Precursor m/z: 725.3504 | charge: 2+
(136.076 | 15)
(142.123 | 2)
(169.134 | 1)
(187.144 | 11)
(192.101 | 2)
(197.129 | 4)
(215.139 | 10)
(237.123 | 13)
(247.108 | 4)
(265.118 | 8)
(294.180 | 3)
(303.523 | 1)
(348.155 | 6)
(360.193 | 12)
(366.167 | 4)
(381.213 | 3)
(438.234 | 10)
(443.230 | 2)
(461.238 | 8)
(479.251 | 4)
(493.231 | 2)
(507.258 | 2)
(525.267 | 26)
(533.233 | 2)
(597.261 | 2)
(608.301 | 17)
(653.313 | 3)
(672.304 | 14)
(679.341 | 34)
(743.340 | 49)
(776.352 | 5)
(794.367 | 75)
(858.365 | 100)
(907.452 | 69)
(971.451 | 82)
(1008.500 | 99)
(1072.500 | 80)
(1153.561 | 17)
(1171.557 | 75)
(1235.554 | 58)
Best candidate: LTYTLDAM[+15.9949]SGSFK
P(correct): 99%
Molecular formula: C64H100N14O22S
Calculated mass: 1448.6857 Da
Mass error: +0.4 ppm
Cleavages seen: 10 of 12
Neutral mass: 1448.686 Da
What each peak is: 294.180 (y_2), 381.213 (y_3), 438.234 (y_4), 525.267 (y_5), 672.304 (y_6), 743.340 (y_7), 858.365 (y_8), 971.451 (y_9), 1072.500 (y_10), 1235.554 (y_11), 215.139 (b_2), 479.251 (b_4), 507.258 (y_5-H2O), 608.301 (y_6-CH4SO), 679.341 (y_7-CH4SO), 794.367 (y_8-CH4SO), 907.452 (y_9-CH4SO), 1008.500 (y_10-CH4SO), 1171.557 (y_11-CH4SO), 197.129 (b_2-H2O), 360.193 (b_3-H2O), 461.238 (b_4-H2O), 187.144 (a_2), 237.123 (TY-CO internal), 247.108 (TY-H2O internal), 265.118 (TY internal), 348.155 (TYT-H2O internal), 366.167 (TYT internal), 493.231 (YTLD internal), 136.076 (imm Y)

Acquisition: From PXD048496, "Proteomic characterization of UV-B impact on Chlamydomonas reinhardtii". The sample was sourced from Chlamydomonas reinhardtii. Conditions of this sample: material: cells, membrane-enriched pellet; treatment: control (UV-B blocked); time: 16 h; medium: High Salt Medium. Proteins were proteolysed with trypsin. MS/MS acquired on Q Exactive HF.